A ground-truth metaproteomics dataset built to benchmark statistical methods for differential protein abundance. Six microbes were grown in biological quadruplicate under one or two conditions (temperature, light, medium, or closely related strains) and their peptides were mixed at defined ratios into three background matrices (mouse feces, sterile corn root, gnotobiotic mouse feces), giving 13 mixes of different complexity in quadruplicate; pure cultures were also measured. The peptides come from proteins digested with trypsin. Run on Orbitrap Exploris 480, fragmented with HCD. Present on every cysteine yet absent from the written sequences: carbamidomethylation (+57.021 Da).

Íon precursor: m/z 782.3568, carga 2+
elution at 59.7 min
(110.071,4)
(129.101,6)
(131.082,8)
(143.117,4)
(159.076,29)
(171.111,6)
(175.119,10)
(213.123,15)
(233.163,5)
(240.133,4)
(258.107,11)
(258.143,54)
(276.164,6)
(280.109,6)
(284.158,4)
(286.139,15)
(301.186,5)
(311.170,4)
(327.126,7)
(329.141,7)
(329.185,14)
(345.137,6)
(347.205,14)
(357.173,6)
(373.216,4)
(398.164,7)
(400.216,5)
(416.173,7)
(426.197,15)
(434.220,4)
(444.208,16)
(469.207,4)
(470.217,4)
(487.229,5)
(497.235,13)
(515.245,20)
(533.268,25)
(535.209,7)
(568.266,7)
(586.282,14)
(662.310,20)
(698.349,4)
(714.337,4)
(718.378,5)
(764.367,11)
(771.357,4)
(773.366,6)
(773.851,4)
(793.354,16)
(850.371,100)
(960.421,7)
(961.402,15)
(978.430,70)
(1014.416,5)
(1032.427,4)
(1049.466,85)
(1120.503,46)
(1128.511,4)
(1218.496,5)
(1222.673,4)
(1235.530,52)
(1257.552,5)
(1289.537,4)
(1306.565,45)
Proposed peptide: SAVADAAQGMEGEATR
Confidence: almost certain, 99%
Modifications: none
Mass error: -0.3 ppm
Intensity explained: 84%
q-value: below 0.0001
Neutral mass: 1562.699 Da
Peak labels:
ion	m/z
y8	850.371
y10	1049.466
y9	978.430
b3	258.143
y12	1235.530
y11	1120.503
y13	1306.565
b2	159.076
y5	533.268
y6	662.310
b6	515.245
b5	444.208
y7	793.354
VAD internal	286.139
b5-H2O	426.197
y9-NH3	961.402
y3	347.205
b7	586.282
b4	329.185
b6-H2O	497.235
ADA internal	258.107
y1	175.119
a2	131.082
y9-H2O	960.421
b7-H2O	568.266
AVAD internal	357.173
AV internal	171.111
y2	276.164
b11-NH3	1014.416
a4	301.186
y12-NH3	1218.496
y13-NH3	1289.537
b3-H2O	240.133
AV-CO internal	143.117
b8	714.337
b9	771.357
b4-H2O	311.170